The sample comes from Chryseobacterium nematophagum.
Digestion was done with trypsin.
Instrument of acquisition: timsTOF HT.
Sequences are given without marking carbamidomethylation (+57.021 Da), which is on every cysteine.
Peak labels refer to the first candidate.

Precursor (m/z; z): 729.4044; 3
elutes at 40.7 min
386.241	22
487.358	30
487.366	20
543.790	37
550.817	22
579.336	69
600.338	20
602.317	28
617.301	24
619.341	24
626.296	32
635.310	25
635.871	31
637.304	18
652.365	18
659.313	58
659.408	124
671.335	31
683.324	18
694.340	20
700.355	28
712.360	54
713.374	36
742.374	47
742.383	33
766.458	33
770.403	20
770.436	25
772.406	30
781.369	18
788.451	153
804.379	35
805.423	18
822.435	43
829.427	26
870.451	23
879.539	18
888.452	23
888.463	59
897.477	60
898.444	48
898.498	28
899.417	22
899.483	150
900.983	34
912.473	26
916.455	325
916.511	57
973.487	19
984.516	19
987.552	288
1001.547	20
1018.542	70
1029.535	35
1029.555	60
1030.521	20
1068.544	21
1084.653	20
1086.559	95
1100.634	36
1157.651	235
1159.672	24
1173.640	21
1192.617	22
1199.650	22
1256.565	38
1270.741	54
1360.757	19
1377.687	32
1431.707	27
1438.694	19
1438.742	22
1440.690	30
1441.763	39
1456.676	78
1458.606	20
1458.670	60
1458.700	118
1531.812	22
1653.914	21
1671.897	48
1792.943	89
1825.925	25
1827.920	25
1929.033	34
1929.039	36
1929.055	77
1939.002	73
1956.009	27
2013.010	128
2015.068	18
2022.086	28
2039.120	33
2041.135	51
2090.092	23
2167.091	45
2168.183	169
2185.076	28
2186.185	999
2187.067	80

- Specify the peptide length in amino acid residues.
  It has 20 residues.

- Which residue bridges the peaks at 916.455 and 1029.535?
  Subtraction gives 113.080, which matches the residue mass of leucine or isoleucine (L/I) (113.084).

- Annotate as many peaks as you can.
  - 487.36: y4
- 659.41: y6
- 788.45: y7
- 916.51: y8
- 987.55: y9
- 1100.63: y10
- 550.82: y10²⁺
- 1157.65: y11
- 579.34: y11²⁺
- 1270.74: y12
- 635.87: y12²⁺
- 1671.90: y15
- 900.98: y16²⁺
- 1929.04: y17
- 386.24: b4
- 602.32: b6
- 916.46: b8
- 1029.54: b9
- 1086.56: b10
- 543.79: b10²⁺
- 1199.65: b11
- 1827.92: b17
- 770.44: y7-H2O
- 898.50: y8-H2O
- 899.48: y8-NH3
- 1653.91: y15-H2O
- 712.36: b7-H2O
- 898.44: b8-H2O
- 899.42: b8-NH3
- 1068.54: b10-H2O
- 2022.09: b19-H2O
- 888.46: a8
- 1001.55: a9
- 2186.19: prec

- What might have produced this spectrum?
  GSLKESQWIGLAQEGDKIVK
How sure: very high, 99%
Alternative assignments: none

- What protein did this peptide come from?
  Large ribosomal subunit assembly factor BipA (typA, A0A3M7TIZ1), residues 226 to 245.

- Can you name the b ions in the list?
  b4, b6, b8, b9, b10, b11 and b17.

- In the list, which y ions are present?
  y4, y6, y7, y8, y9, y10, y11, y12, y15, y16 and y17.